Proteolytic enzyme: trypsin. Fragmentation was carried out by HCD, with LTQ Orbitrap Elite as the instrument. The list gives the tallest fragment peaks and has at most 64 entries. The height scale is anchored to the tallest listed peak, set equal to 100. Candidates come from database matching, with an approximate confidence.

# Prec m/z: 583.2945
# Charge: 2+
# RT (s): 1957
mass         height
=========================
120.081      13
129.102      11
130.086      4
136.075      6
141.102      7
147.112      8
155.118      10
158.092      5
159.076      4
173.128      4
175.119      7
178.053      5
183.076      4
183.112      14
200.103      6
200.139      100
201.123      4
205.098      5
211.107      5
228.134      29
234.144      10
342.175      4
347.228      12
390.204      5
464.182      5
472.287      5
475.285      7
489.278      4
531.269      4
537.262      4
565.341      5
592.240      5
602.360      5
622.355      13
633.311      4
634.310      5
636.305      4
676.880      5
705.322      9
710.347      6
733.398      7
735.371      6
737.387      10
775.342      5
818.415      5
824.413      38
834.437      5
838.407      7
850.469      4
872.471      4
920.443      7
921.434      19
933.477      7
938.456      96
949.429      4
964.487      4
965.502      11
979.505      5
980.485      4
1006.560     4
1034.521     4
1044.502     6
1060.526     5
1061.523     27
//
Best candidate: NLNSDFQLSK
P(correct): 99%
Alternatives: none
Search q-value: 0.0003; Neutral mass: 1164.574 Da; Order not fixed by the main ion series: N1-L2
Peak labels: 120.081 (imm F) | 129.102 (y1-H2O+) | 130.086 (y1-NH3+) | 147.112 (y1+) | 173.128 (LS-CO internal) | 183.112 (LS-H2O internal) | 200.139 (a2+) | 201.123 (LS internal) | 211.107 (b2-NH3+) | 228.134 (b2+) | 234.144 (y2+) | 342.175 (b3+) | 347.228 (y3+) | 475.285 (y4+) | 622.355 (y5+) | 737.387 (y6+) | 824.413 (y7+) | 920.443 (y8-H2O+) | 921.434 (y8-NH3+) | 938.456 (y8+) | 1034.521 (y9-NH3+)